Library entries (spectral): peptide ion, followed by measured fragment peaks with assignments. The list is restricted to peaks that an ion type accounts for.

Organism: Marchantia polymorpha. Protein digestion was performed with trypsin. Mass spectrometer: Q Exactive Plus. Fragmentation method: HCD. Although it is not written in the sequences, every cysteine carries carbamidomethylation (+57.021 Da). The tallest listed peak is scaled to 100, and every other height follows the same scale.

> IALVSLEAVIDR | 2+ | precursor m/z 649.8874
BEGIN PEAKS
102.055 <1.4%> "imm(E)"
157.133 <17.7%> "a2"
169.096 <1.7%> "VS-H2O internal"
173.127 <3.4%> "SL-CO internal"
175.118 <17.9%> "y1"
185.127 <63.6%> "b2"
185.163 <15.7%> "LV-CO internal"
187.107 <1.9%> "VS internal"
201.123 <2.3%> "SL internal"
213.158 <6.7%> "LV internal"
282.178 <3.3%> "LVS-H2O internal"
284.196 <4.7%> "ALV internal"
290.144 <5.2%> "y2"
298.211 <43.6%> "b3"
300.190 <3.5%> "LVS internal"
330.165 <1.4%> "SLE internal"
369.283 <7.7%> "a4"
371.226 <2.2%> "ALVS internal"
386.201 <1.3%> "y3-NH3"
397.279 <4.1%> "b4"
401.202 <1.9%> "SLEA internal"
403.227 <6.4%> "y3"
466.298 <2.8%> "b5-H2O"
484.311 <2.2%> "b5"
502.296 <7.4%> "y4"
573.333 <18.8%> "y5"
684.360 <2.5%> "y6-H2O"
702.374 <28.6%> "y6"
815.457 <21.5%> "y7"
884.483 <3.0%> "y8-H2O"
902.489 <100.0%> "y8"
983.545 <1.8%> "y9-H2O"
1001.557 <41.6%> "y9"
1114.640 <18.0%> "y10"
1185.675 <7.7%> "y11"
END PEAKS
Probability: 0.99

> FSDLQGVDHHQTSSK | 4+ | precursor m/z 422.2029
BEGIN PEAKS
101.071 <9.1%> "imm(Q)"
110.072 <58.1%> "imm(H)"
120.081 <100.0%> "imm(F)"
129.102 <40.3%> "y1-H2O"
130.086 <15.2%> "y1-NH3"
147.113 <27.8%> "y1"
157.061 <6.3%> "SS-H2O internal"
161.091 <4.2%> "y3++"
175.071 <7.2%> "SS internal"
189.086 <4.0%> "TS internal"
203.066 <6.9%> "SD internal"
207.113 <11.9%> "a2"
235.107 <10.4%> "b2"
253.092 <14.1%> "DH internal"
332.123 <7.2%> "b3-H2O"
350.134 <19.4%> "b3"
412.701 <29.2%> "y7++"
470.216 <8.3%> "y8++"
539.255 <6.0%> "y10-H2O++"
548.262 <21.5%> "y10++"
550.282 <5.8%> "y5"
603.276 <4.1%> "y11-H2O++"
603.777 <22.7%> "y11-NH3++"
612.291 <4.4%> "y11++"
668.831 <4.1%> "y12++"
687.337 <9.0%> "y6"
END PEAKS
Probability: 0.99

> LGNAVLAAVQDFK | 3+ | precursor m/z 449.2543
BEGIN PEAKS
101.071 <19.9%> "imm(Q)"
115.086 <24.5%> "AA-CO internal"
120.081 <36.2%> "imm(F)"
129.102 <33.0%> "y1-H2O"
130.086 <12.0%> "y1-NH3"
143.081 <12.9%> "AA internal"
143.117 <36.6%> "a2"
147.112 <40.6%> "y1"
157.133 <18.3%> "LA-CO internal"
171.112 <28.1%> "b2"
172.072 <17.0%> "GN internal"
185.127 <20.6%> "LA internal"
228.134 <16.6%> "VQ internal"
243.108 <44.7%> "GNA internal"
244.092 <24.2%> "QD internal"
256.165 <9.9%> "LAA internal"
284.197 <11.3%> "AVL internal"
285.155 <49.4%> "b3"
294.181 <99.0%> "y2"
299.170 <8.6%> "AVQ internal"
318.671 <14.6%> "y5++"
328.196 <21.3%> "a4"
342.176 <19.3%> "GNAV internal"
343.161 <17.4%> "VQD internal"
356.191 <80.5%> "b4"
391.159 <13.0%> "QDF internal"
409.208 <43.6%> "y3"
414.196 <16.4%> "AVQD internal"
427.269 <35.3%> "a5"
438.233 <54.5%> "b5-NH3"
455.260 <54.8%> "b5"
519.255 <36.8%> "y4-H2O"
520.238 <51.5%> "y4-NH3"
537.266 <71.2%> "y4"
551.316 <22.4%> "b6-NH3"
568.344 <22.5%> "b6"
622.355 <13.9%> "b7-NH3"
636.333 <79.1%> "y5"
639.375 <9.2%> "b7"
707.370 <97.1%> "y6"
778.407 <100.0%> "y7"
891.486 <16.2%> "y8"
END PEAKS
Probability: 0.99

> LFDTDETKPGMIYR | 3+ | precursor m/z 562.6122
BEGIN PEAKS
102.055 <2.8%> "imm(E)"
120.081 <77.9%> "imm(F)"
136.075 <3.4%> "imm(Y)"
175.118 <8.0%> "y1"
189.086 <4.4%> "DT-CO internal"
199.071 <5.0%> "DT-H2O internal"
212.139 <2.6%> "TK-H2O internal"
217.081 <9.1%> "DT internal"
230.150 <14.0%> "TK internal"
233.164 <60.2%> "a2"
235.107 <4.3%> "FD-CO internal"
245.076 <7.6%> "DE internal"
261.159 <11.9%> "b2"
263.102 <6.8%> "FD internal"
286.121 <1.9%> "PGM internal"
314.098 <5.2%> "DTD-H2O internal"
328.113 <4.1%> "TDE-H2O internal"
332.107 <6.2%> "DTD internal"
338.180 <3.1%> "y2"
346.123 <7.4%> "TDE internal"
368.693 <5.4%> "y6++"
376.185 <3.6%> "b3"
432.740 <4.9%> "y7++"
447.171 <2.5%> "TDET internal"
451.266 <2.1%> "y3"
461.150 <6.7%> "DTDE internal"
479.175 <2.0%> "FDTD internal"
483.269 <1.9%> "y8++"
538.776 <4.4%> "y9-H2O++"
547.784 <3.4%> "y9++"
582.303 <2.0%> "y4"
605.297 <9.4%> "y10++"
639.330 <6.2%> "y5"
646.813 <2.9%> "y11-H2O++"
655.822 <21.8%> "y11++"
704.329 <9.3%> "y12-H2O++"
713.335 <44.1%> "y12++"
719.352 <3.4%> "y6-NH3"
736.379 <100.0%> "y6"
777.861 <3.6%> "y13-H2O++"
786.868 <21.7%> "y13++"
864.473 <12.7%> "y7"
965.520 <12.5%> "y8"
1094.553 <3.3%> "y9"
1209.597 <4.2%> "y10"
END PEAKS
Probability: 0.99